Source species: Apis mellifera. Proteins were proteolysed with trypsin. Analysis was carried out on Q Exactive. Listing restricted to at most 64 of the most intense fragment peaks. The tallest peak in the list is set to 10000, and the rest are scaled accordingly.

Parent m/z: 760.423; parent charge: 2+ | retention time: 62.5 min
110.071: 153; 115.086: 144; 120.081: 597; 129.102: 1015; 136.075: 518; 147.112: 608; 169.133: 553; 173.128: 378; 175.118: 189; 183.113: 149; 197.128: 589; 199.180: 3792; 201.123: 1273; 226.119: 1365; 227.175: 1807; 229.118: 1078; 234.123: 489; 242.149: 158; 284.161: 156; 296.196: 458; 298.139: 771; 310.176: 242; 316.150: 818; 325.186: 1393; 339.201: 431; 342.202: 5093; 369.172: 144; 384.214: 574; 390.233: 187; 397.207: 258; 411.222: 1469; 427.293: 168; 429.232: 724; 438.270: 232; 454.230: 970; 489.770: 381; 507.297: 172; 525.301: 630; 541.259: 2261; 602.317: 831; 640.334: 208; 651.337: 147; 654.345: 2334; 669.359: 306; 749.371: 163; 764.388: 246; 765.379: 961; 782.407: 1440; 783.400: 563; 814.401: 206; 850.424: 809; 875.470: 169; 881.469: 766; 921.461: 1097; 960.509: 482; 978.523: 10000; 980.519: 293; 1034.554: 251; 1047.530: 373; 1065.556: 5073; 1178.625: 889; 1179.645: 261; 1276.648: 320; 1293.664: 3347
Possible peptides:
1. ILDLSPVQLSGSYK - very high, 99%
Intensity explained: 79%
Bonds covered: 12 of 13
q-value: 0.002
Species: Apis mellifera
Peptide ends: one end was not made by the enzyme
Peak assignments: 129.102: y1-H2O, 136.075: imm Y, 147.112: y1, 169.133: internal-PV-CO, 173.128: internal-LS-CO, 183.113: internal-LS-H2O, 197.128: internal-PV, 199.180: a2, 201.123: internal-LS, 227.175: b2, 229.118: internal-LD, 242.149: internal-QL, 284.161: internal-SPV, 298.139: internal-DLS-H2O, 310.176: y2, 316.150: internal-DLS, 325.186: internal-PVQ, 342.202: b3, 397.207: y3, 429.232: internal-LDLS, 438.270: internal-PVQL, 454.230: y4, 489.770: y9++, 525.301: internal-PVQLS, 541.259: y5, 654.345: y6, 764.388: y7-H2O, 765.379: y7-NH3, 782.407: y7, 881.469: y8, 960.509: y9-H2O, 978.523: y9, 1065.556: y10, 1276.648: y12-NH3, 1293.664: y12